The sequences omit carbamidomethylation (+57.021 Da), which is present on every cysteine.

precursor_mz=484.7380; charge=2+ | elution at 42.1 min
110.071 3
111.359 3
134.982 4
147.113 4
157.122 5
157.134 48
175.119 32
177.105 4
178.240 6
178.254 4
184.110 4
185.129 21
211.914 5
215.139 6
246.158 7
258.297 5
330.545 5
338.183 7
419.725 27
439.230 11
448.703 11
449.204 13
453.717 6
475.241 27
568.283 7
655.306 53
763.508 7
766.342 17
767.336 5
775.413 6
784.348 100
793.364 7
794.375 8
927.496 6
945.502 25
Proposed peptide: ALESETYR
Probability: 99%
Modified residues: none | Elemental formula: C41H65N11O16 | Theoretical neutral mass: 967.4611 Da | Mass error: +0.4 ppm | Cleavages seen: 5 of 7 | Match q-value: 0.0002 | Protein match: Derlin-1 (cup-2, Q93561) | Location: 84-91 | Protein's organism: Caenorhabditis elegans | Precursor neutral mass: 967.461 Da
Fragment assignments: 784.348 y6+; 655.306 y5+; 157.134 a2+; 175.119 y1+; 185.129 b2+; 766.342 y6-H2O+; 439.230 y3+; 338.183 y2+

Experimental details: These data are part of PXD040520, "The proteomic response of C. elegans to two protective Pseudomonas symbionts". This one is from Caenorhabditis elegans. Proteolysis was carried out with trypsin. Tandem mass spectra were obtained on Orbitrap Fusion Lumos by means of HCD fragmentation.